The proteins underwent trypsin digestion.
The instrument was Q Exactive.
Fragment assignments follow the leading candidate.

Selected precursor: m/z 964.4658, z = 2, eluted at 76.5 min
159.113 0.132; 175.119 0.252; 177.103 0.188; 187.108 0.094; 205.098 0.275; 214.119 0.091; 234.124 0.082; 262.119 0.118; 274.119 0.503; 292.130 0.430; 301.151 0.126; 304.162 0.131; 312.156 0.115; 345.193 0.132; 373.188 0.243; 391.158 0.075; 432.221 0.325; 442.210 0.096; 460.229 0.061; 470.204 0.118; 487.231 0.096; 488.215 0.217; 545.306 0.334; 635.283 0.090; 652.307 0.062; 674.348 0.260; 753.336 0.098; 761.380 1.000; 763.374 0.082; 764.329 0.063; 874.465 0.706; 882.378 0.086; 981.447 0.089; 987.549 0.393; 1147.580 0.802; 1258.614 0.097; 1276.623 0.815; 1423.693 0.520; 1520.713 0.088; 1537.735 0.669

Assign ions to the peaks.
internal SV-28 at 159.113, y1 at 175.119, a2 at 177.103, internal SV at 187.108, b2 at 205.098, internal VN at 214.119, internal NF-28 at 234.124, internal NF at 262.119, b3-18 at 274.119, b3 at 292.130, internal SVN at 301.151, y2 at 304.162, b4-18 at 373.188, internal NFE at 391.158, y3 at 432.221, b5-18 at 487.231, b5-17 at 488.215, y4 at 545.306, b6-17 at 635.283, b6 at 652.307, y5 at 674.348, y6 at 761.380, b7-17 at 764.329, y7 at 874.465, y8 at 987.549, y9 at 1147.580, y10-18 at 1258.614, y10 at 1276.623, y11 at 1423.693, y12-17 at 1520.713, y12 at 1537.735

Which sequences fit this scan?
GFSVNFEC[Carbamidomethyl]LLSEIQER
Conf.: very high
Also possible: none

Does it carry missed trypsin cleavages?
It has none.